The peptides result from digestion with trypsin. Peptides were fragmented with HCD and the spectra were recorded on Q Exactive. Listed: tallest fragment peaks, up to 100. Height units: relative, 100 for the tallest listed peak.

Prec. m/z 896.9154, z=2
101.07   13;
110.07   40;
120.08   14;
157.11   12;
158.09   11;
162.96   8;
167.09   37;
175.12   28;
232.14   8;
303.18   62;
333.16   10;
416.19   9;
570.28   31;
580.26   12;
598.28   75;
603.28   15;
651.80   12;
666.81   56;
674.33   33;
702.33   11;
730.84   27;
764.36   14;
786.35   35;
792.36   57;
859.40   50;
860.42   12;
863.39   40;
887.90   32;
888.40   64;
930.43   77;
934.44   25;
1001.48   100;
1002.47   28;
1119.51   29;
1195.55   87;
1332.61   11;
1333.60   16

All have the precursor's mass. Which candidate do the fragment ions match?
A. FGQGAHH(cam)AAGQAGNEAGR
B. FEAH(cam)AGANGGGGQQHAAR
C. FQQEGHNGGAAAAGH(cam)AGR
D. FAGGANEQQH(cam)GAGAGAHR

Selected: A, FGQGAHH(cam)AAGQAGNEAGR. Count the b and y ions that match: 19 for A, 1 for B, 3 for C and 3 for D.

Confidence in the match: 0.90
Peaks accounted for: 1001.48 = y11, 1195.55 = y12, 930.43 = y10, 598.28 = b6, 888.40 = precursor-17^2, 303.18 = y3, 792.36 = b7, 666.81 = y13^2, 859.40 = y9, 863.39 = b8, 110.07 = imm(H), 786.35 = y16-17^2, 674.33 = y7, 887.90 = precursor-18^2, 570.28 = a6, 1119.51 = b11, 175.12 = y1, 730.84 = y15^2, 934.44 = b9, 603.28 = y6, 764.36 = a7, 120.08 = imm(F), 101.07 = imm(Q), 157.11 = y1-18, 580.26 = b6-18, 702.33 = y14^2, 1332.61 = y13, 158.09 = y1-17, 333.16 = b3, 232.14 = y2